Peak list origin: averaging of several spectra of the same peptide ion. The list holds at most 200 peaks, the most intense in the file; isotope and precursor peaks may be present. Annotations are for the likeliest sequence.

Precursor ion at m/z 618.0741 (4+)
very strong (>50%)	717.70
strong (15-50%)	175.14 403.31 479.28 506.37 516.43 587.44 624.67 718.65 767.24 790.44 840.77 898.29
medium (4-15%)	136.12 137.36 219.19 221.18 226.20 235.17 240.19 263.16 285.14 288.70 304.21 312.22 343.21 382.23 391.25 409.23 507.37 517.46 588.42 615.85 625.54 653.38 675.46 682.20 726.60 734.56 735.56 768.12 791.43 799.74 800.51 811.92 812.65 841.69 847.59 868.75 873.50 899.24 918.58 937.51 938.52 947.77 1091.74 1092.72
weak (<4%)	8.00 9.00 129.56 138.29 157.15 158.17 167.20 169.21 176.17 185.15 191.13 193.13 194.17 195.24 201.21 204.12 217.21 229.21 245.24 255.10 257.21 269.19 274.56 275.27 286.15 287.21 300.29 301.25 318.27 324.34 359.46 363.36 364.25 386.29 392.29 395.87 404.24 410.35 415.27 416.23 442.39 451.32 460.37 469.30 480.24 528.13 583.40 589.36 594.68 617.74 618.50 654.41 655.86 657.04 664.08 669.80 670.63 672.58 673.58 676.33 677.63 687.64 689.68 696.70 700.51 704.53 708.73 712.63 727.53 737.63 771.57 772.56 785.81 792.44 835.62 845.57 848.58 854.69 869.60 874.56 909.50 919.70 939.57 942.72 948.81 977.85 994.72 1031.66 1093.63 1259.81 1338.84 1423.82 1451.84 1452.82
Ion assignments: 175.14 [y1 +R] | 304.21 [y2 +E] | 403.31 [y3 +V] | 516.43 [y4 +I] | 587.44 [y5 +A] | 734.56 [y6 +F] | 847.59 [y7 +L] | 994.72 [y8 +F] | 1091.74 [y9 +P] | 624.67 [y10^2 +R] | 682.20 [y11^2 +D] | 717.70 [y12^2 +A] | 767.24 [y13^2 +V] | 840.77 [y14^2 +F] | 898.29 [y15^2 +D] | 947.77 [y16^2 +V] | 285.14 [b2 +M(ox)H] | 382.23 [b3 +P] | 479.28 [b4 +P] | 675.46 [b6 +PV] | 790.44 [b7 +D] | 937.51 [b8 +F] | 868.75 [b15^2] | 157.15 [y1-H2O] | 287.21 [y2-NH3] | 386.29 [y3-NH3] | 364.25 [b3-H2O] | 404.24 [y3+i] | 480.24 [b4+i] | 517.46 [y4+i] | 588.42 [y5+i] | 676.33 [b6+i] | 735.56 [y6+i] | 791.43 [b7+i] | 848.58 [y7+i] | 938.52 [b8+i] | 1092.72 [y9+i]
Ranking:
  M(ox)HPPPVDFVADRPFLFAIVER (99%)
Modified residues: oxidation on M1; Molecular formula: C116H173N29O29S; Intensity explained: 55%; Backbone bonds with an ion: 19 of 20; Stretches of unproven order: M1-H2

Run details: The sample was taken from Zea mays. Ions fragmented via HCD. Fragment masses are of low resolution, good to about 0.5 m/z.